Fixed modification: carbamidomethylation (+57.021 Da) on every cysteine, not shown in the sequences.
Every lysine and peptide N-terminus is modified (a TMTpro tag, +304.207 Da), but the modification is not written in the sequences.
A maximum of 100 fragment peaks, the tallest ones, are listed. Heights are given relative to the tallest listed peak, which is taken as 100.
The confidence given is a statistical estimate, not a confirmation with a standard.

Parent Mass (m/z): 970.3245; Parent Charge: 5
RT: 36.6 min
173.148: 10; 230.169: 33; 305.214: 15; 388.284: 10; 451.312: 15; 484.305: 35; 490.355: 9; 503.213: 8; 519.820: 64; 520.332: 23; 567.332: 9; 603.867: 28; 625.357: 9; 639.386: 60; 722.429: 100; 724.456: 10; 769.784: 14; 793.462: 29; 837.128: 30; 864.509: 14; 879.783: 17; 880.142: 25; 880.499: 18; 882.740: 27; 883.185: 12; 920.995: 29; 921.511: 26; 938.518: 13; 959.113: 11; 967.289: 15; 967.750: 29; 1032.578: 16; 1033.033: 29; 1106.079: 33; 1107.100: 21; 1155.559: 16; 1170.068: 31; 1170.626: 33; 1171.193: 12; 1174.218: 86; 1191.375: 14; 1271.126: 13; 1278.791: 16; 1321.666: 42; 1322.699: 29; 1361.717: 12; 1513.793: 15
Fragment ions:
* 305.214 = intact tag
* 451.312 = y1
* 484.305 = b3++
* 519.820 = b4++
* 520.332 = y2-H2O
* 603.867 = b6++
* 639.386 = b7++
* 722.429 = y4
* 769.784 = b14+++
* 793.462 = y5
* 837.128 = b16+++
* 864.509 = y6
* 920.995 = y13++
* 1106.079 = y17++
* 1271.126 = y21++
* 1321.666 = y11
ID: KTEAPAAPAAQETKSDGAPASDSKPGSSEAAPSSK [90%]
Modifications: only the fixed ones
Chemical formula: C177[13C]35H349N45[15N]10O71
Precursor error: -8.4 ppm
Intensity explained: 47%
Backbone bonds with an ion: 13 of 34
Protein: Brain acid soluble protein 1 (BASP1, P80723)
Residues: 150-184
Measured neutral mass: 4846.586 Da
Stretches of unproven order: K1-E3, P5-A6, P8-K14, S15-D16, G17-A18, P19-D22, S23-K24, P25-E29, P32-S34

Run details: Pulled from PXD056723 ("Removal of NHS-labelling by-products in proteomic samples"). Organisms in this study: Homo sapiens and Bos taurus. Conditions of this sample: strain: Expi293; material: cell line tryptic peptides; treatment: Tris quench. The proteins underwent trypsin digestion. Run on Orbitrap Ascend, fragmented with HCD.